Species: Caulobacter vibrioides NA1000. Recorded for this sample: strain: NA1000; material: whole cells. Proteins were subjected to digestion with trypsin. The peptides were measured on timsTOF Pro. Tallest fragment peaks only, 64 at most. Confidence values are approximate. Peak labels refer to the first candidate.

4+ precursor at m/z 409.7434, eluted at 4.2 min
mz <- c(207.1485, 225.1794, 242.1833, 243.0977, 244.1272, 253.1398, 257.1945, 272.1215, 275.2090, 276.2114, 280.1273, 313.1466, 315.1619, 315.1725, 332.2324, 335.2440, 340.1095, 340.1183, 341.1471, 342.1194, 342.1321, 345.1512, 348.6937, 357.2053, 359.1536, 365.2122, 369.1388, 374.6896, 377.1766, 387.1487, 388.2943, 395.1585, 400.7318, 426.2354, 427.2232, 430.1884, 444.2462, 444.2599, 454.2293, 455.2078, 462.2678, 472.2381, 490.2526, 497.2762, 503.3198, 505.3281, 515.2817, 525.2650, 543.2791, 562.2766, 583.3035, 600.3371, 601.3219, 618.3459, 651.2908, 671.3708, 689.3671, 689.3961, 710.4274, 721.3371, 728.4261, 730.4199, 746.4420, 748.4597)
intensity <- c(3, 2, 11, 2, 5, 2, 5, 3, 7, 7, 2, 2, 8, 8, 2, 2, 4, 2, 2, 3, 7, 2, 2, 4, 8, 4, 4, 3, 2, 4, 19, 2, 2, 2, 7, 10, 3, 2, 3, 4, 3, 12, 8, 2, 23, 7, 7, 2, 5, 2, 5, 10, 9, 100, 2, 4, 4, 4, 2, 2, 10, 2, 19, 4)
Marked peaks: a3 (244.1272); b3 (272.1215); a5 (444.2462); b5-H2O (454.2293); b5 (472.2381); b6-NH3 (583.3035); b6 (600.3371)
Likeliest peptide: DVGLSKREVPPVLAR, 0.60
Observed mass: 1634.944 Da
Likely co-fragmented peptide: AKDDLKK/2 at m/z 409.24, with y2 (275.2090); y3 (388.2943); y4 (503.3198); b5 (543.2791); y5 (618.3459); b6 (671.3708); y6 (746.4420)